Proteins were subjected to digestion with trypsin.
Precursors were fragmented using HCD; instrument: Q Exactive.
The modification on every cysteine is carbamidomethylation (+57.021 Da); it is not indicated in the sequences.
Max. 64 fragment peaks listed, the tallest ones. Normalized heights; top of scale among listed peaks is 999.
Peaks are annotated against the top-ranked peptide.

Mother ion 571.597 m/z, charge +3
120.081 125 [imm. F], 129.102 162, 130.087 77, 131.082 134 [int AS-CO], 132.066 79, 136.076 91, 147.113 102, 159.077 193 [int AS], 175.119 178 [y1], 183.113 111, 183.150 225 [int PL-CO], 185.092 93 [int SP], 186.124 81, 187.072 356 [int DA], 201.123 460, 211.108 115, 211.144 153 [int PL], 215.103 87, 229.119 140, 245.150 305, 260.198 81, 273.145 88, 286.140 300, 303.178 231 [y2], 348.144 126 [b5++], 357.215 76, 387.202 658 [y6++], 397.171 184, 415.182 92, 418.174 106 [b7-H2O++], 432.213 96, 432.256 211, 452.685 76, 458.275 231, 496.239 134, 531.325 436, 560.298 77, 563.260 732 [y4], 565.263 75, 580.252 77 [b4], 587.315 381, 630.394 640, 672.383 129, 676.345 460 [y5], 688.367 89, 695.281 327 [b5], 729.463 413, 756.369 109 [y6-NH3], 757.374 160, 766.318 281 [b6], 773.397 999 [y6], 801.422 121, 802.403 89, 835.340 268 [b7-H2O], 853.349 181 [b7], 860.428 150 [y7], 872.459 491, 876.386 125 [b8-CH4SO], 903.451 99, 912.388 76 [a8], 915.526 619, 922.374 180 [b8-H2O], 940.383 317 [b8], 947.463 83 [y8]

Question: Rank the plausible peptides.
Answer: M(ox)RFEDASSPLMEQR, almost certain

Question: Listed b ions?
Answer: b4, b5, b6, b7 and b8.

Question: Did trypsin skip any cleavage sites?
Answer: 1 in total, after R2.

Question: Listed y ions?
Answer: y1, y2, y4, y5, y6, y7 and y8.